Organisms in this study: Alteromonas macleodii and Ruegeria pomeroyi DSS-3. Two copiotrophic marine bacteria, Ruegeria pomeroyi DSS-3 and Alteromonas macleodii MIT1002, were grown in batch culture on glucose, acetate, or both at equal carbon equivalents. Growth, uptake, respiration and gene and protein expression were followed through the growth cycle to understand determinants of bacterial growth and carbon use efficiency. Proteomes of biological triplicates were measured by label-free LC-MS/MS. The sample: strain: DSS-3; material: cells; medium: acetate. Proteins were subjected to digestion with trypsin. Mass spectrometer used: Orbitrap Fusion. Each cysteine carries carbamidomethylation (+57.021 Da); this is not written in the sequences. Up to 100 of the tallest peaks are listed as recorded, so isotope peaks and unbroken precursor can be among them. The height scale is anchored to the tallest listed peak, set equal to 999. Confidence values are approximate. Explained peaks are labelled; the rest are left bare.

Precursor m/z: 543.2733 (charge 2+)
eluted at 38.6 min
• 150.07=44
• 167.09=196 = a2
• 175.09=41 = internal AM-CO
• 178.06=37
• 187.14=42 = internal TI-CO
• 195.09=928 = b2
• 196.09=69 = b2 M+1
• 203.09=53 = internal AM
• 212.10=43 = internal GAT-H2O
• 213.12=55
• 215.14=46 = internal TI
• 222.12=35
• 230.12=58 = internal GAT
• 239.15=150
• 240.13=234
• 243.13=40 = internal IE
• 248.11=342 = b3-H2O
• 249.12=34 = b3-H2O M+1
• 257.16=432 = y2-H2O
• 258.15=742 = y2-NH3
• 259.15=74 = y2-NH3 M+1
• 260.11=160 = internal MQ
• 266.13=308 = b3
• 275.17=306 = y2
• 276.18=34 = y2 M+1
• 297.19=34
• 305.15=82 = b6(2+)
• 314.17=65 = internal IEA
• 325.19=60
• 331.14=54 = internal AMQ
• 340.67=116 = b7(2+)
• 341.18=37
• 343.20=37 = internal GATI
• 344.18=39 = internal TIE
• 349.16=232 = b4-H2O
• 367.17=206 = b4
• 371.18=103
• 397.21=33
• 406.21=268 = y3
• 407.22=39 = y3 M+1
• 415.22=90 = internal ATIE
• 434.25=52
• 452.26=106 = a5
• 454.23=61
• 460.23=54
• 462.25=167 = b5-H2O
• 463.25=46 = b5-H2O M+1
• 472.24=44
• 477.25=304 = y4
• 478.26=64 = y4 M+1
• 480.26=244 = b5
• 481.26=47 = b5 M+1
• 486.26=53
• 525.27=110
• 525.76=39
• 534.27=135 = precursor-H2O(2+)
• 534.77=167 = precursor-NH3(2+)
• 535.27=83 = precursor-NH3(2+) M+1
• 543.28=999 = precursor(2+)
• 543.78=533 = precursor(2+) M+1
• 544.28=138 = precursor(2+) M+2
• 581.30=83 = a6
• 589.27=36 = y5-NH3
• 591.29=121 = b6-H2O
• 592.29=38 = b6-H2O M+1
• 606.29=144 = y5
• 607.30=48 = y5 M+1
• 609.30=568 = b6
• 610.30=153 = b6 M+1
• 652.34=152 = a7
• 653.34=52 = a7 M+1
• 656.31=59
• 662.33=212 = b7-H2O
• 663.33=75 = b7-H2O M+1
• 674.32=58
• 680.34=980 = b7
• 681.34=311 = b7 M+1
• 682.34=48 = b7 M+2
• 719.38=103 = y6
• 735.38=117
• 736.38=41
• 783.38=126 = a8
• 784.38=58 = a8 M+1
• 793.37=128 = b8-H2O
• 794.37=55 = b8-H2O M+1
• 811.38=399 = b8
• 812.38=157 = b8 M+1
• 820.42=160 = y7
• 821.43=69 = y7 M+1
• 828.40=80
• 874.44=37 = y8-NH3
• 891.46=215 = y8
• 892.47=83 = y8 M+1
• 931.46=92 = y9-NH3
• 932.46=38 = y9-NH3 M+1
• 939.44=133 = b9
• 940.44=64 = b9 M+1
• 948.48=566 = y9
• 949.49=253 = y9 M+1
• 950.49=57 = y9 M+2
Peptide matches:
1) HGATIEAMQK (very high)
PTMs: none | Chemical formula: C45H76N14O15S | Explained intensity: 90% | Cleavages seen: 9 of 9 | Precursor neutral mass: 1084.532 Da